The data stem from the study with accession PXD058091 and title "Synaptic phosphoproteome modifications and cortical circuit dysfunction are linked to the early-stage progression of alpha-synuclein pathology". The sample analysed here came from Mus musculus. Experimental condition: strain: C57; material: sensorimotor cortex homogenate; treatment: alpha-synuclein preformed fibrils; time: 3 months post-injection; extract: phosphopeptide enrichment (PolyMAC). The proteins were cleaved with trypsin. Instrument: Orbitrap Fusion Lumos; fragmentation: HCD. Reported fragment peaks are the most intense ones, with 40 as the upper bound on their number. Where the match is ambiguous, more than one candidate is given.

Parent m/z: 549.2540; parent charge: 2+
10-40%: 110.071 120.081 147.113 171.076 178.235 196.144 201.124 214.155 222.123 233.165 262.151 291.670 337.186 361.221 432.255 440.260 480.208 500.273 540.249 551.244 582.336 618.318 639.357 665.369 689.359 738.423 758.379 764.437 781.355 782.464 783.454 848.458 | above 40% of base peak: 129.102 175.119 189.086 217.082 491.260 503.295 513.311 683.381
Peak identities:
175.119	y1
214.155	a2
262.151	y2
361.221	y3
432.255	y4
500.273	p-H3PO4(2+)
503.295	y5
540.249	p-H2O(2+)
618.318	y6
689.359	y7
758.379	y8-H3PO4
Assignment: QLS[+79.9663]ADAAVSR (99%)
Precursor mass error: +1.9 ppm
Explained intensity: 28%
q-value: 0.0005
Protein: Protein phosphatase 1 regulatory subunit 29 (Elfn2, Q68FM6)
Position in protein: 620-629
Taxon: Mus musculus
Neutral mass: 1096.493 Da